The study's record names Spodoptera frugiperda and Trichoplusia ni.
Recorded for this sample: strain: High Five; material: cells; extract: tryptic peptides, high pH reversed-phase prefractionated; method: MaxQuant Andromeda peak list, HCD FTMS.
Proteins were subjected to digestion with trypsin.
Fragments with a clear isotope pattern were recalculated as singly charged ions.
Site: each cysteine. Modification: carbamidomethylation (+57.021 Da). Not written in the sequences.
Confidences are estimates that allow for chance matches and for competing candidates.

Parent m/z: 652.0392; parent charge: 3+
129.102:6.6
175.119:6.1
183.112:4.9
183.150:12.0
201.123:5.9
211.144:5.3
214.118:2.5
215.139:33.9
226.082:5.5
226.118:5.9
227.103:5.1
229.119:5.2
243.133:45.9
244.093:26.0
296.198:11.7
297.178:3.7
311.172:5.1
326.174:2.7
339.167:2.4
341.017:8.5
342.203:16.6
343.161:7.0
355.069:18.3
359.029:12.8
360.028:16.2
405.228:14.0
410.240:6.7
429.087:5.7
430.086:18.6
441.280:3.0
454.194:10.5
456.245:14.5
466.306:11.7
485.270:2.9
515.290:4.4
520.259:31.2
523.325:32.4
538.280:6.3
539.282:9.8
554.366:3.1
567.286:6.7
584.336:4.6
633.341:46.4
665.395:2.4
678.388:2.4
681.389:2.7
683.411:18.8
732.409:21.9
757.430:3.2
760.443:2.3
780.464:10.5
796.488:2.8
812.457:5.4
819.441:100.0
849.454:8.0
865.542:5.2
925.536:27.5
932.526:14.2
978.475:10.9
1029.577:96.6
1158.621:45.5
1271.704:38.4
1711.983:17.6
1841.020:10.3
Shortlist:
#1 IEVVNKLEPISVLDMVR [near certain, 99%]
Elemental formula: C87H152N22O26S
Error: -0.6 ppm
Bonds covered: 14 of 16
Organism: Trichoplusia ni
Neutral mass: 1953.096 Da
Marked peaks: y1 at 175.12, y3 at 405.23, y4 at 520.26, y5 at 633.34, y6 at 732.41, y7 at 819.44, y8 at 932.53, y9 at 1029.58, y9++ at 515.29, y10 at 1158.62, y11 at 1271.70, y13++ at 757.43, y15 at 1711.98, y16 at 1841.02, b2 at 243.13, b3 at 342.20, b6 at 683.41, b7 at 796.49, b8 at 925.54, b6-H2O at 665.40, a2 at 215.14, IS-H2O internal at 183.11, PI-CO internal at 183.15, IS internal at 201.12, PI internal at 211.14, VN internal at 214.12, EP internal at 227.10, EV internal at 229.12, VVNK internal at 441.28, NKLE internal at 485.27